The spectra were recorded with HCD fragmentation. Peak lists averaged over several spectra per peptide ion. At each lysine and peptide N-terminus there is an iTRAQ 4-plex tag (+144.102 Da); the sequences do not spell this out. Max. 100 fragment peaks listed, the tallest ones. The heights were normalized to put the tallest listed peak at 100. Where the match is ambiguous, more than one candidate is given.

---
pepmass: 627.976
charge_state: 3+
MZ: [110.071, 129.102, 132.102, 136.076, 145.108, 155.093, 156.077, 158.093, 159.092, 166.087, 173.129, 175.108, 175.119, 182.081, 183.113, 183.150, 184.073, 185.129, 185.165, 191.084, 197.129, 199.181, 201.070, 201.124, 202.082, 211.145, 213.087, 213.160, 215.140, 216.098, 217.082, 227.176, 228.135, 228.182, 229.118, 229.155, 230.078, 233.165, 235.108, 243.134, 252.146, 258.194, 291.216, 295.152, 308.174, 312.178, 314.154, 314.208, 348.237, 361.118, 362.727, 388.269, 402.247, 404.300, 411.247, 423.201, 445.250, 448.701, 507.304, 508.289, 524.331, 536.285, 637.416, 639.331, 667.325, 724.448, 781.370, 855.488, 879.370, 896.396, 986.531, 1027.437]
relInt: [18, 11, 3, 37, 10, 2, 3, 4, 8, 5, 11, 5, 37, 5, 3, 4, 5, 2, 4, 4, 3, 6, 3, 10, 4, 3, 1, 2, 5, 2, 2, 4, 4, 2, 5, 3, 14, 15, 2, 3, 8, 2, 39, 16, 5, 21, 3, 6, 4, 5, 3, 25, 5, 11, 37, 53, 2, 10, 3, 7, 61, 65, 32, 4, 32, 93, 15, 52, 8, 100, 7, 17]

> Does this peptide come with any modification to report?
No, there is none to report.

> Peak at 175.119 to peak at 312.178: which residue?
That is a gap of 137.059, so it matches histidine (H) (residue mass 137.059).

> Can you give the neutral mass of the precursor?
M = (m/z − 1.00728) × 3 = 1880.906 Da.

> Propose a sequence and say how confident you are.
#1 YDIMNDMMSLLVHR - 99%

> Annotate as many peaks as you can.
mz,ion
175.119,y1
312.178,y2
411.247,y3
524.331,y4
637.416,y5
724.448,y6
362.727,y6^2+
855.488,y7
986.531,y8
308.174,b1
423.201,b2
536.285,b3
667.325,b4
781.370,b5
896.396,b6
1027.437,b7
158.093,y1-NH3
295.152,y2-NH3
507.304,y4-NH3
879.370,b6-NH3
508.289,a3
639.331,a4
173.129,internal SL-CO
183.113,internal SL-H2O
185.165,internal LV-CO
199.181,internal LL-CO
201.124,internal SL
202.082,internal ND-CO
213.160,internal LV
227.176,internal LL
229.118,internal DI
230.078,internal ND
314.208,internal SLL
361.118,internal MND
445.250,internal MSLL
110.071,Imm-H
136.076,Imm-Y
145.108,cleaved tag

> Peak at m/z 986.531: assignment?
The peak at m/z 986.531 belongs to y8, i.e. the last 8 residues (MMSLLVHR), charge 1+.

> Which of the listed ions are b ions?
b1, b2, b3, b4, b5, b6 and b7.